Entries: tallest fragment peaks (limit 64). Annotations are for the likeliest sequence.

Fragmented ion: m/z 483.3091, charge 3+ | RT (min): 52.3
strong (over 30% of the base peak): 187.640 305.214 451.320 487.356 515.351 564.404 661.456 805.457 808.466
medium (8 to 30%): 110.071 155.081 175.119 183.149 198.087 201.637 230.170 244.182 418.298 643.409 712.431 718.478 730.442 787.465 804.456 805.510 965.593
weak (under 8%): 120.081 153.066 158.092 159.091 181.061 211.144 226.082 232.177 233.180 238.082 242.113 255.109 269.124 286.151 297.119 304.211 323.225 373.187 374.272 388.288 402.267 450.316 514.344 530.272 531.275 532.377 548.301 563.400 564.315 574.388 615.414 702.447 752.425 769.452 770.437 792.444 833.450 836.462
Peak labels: [(451.320, "y1"), (515.351, "b2"), (305.214, "whole tag"), (564.404, "y2"), (661.456, "y3"), (487.356, "a2"), (643.409, "b3"), (183.149, "internal PL-CO"), (787.465, "b5"), (155.081, "internal GP"), (718.478, "y4"), (805.510, "y5"), (712.431, "b4-H2O"), (730.442, "b4"), (770.437, "b5-NH3"), (769.452, "b5-H2O"), (615.414, "a3"), (374.272, "a1"), (402.267, "b1"), (702.447, "a4"), (211.144, "internal PL"), (242.113, "internal SGP")]
Interpretation: (tmtpro)-PIQSGPLK(tmtpro)
ID confidence: 99%
Mods: a TMTpro tag on the N-terminus and a TMTpro tag on K8
Theoretical neutral mass: 1446.9055 Da
Neutral mass: 1446.905 Da
Order not fixed by the main ion series: none

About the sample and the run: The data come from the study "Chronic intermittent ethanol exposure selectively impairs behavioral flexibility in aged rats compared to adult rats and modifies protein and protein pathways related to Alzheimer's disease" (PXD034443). Material from Rattus norvegicus was analysed. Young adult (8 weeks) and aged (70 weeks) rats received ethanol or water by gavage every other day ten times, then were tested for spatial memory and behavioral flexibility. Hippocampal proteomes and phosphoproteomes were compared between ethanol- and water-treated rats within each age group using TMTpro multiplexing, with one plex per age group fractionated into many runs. Sample details: material: hippocampus; time: aged (70 weeks old at start); tmt mix: ethanol gavage and water gavage rats; fraction: 14. For digestion, trypsin was used. Measured on Q Exactive HF.